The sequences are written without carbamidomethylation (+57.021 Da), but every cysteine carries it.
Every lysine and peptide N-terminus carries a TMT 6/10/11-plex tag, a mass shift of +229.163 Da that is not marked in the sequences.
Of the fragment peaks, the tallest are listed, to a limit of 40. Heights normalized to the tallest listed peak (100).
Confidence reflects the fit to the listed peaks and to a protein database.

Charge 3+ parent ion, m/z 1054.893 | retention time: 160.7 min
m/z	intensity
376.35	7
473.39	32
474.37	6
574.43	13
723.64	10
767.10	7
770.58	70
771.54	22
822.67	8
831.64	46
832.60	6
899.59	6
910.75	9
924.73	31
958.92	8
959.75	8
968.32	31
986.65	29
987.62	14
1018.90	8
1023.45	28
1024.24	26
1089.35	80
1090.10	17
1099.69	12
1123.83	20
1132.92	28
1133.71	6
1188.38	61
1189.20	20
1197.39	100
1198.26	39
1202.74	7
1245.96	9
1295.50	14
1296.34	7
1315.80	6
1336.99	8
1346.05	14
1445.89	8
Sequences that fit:
- VKCENLGGESEWSEISEPVTPK, 0.99
Mods: only the fixed ones | Cleavages seen: 14 of 21 | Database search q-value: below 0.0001 | Protein: Titin (Ttn, A2ASS6) | Precursor neutral mass: 3161.657 Da | Order not fixed by the main ion series: V1-L6, G7-E9
Annotated peaks:
376.35,y1
473.39,y2
474.37,y2 13C
574.43,y3
723.64,b9++
767.10,b10++
770.58,y5
771.54,y5 13C
822.67,b11-H2O++
831.64,b11++
899.59,y6
924.73,b12++
958.92,b13-H2O++
968.32,b13++
986.65,y7
987.62,y7 13C
1089.35,b15++
1099.69,y8
1123.83,b16-H2O++
1132.92,b16++
1188.38,b17-H2O++
1197.39,b17++
1202.74,b6
1245.96,b18++
1295.50,b19++
1315.80,y10
1336.99,b20-H2O++
1346.05,b20++
1445.89,b9

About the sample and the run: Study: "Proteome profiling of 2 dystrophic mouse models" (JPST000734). Species sampled: Mus musculus. Sample conditions: strain: C57BL/6 background; material: tibialis anterior muscle; health: mixed: healthy and Duchenne muscular dystrophy models; time: 16 weeks of age; multiplexed genotypes: wild type, mdx, mdx52 (3 mice each). Cleavage enzyme: trypsin. Setup: Q Exactive, CID. Fragment masses are of low resolution, good to about 0.5 m/z.